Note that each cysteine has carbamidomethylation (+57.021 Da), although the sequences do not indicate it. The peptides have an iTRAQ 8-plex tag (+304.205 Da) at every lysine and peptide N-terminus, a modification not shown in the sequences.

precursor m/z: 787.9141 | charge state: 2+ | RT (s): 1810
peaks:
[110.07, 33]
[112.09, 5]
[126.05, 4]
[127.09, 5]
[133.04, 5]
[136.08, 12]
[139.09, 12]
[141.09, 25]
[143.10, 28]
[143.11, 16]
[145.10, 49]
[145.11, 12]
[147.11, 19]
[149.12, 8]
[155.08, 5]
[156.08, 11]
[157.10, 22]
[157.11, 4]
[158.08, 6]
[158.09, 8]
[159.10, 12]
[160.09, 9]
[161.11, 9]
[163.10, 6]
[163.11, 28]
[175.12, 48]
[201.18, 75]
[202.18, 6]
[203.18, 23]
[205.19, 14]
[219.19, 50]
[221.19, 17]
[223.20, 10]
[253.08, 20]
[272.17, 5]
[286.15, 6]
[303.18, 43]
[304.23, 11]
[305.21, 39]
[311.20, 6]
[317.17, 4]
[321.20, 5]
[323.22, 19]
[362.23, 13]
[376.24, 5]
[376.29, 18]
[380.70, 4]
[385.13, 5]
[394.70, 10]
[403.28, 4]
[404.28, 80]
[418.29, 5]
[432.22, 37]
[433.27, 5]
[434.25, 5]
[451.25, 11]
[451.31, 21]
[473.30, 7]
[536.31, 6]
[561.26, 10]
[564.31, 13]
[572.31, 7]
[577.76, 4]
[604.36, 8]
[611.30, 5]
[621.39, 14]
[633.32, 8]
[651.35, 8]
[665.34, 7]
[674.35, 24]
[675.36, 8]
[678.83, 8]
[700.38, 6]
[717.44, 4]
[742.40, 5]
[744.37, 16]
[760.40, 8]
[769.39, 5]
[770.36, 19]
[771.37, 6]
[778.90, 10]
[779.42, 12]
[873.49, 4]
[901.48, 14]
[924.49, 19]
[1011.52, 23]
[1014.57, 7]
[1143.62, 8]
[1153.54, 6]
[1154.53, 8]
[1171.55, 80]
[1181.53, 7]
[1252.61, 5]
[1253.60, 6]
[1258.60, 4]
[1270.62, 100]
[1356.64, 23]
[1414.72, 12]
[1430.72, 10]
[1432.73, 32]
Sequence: VCSHLLEEGAR
Certainty: 0.99
Not ruled out: none
Molecular formula: C59[13C]7H111N20[15N]O21S | Explained intensity: 36% | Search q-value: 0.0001 | Protein match: UDP-glucose 6-dehydrogenase (C7M84_014429, A0A423STI8) | Position in protein: 352-362 | Organism: Penaeus vannamei | Precursor neutral mass: 1573.814 Da | Order taken from the database: H4-L5
Peak assignments:
175.12 → y1
303.18 → y3
432.22 → y4
561.26 → y5
674.35 → y6
924.49 → y8
1011.52 → y9
1171.55 → y10
404.28 → b1
564.31 → b2
651.35 → b3
901.48 → b5
451.25 → b5++
1014.57 → b6
1143.62 → b7
572.31 → b7++
665.34 → b9++
157.11 → y1-H2O
158.09 → y1-NH3
286.15 → y3-NH3
1153.54 → y10-H2O
1154.53 → y10-NH3
577.76 → y10-NH3++
633.32 → b3-H2O
376.29 → a1
536.31 → a2
873.49 → a5
778.90 → parent-H2O++
385.13 → int(CSH)
110.07 → imm. H
112.09 → imm. R-NH3
133.04 → imm. C(cam)

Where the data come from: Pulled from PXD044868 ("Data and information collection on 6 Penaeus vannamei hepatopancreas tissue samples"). The sample was obtained from Penaeus vannamei. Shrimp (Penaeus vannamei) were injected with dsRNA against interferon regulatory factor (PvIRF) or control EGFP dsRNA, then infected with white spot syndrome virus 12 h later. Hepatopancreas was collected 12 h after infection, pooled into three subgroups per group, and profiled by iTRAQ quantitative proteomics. Sample details: material: hepatopancreas; treatment: white spot syndrome virus infection; time: 12 h post infection. Proteins were subjected to digestion with trypsin. Recorded on Q Exactive HF.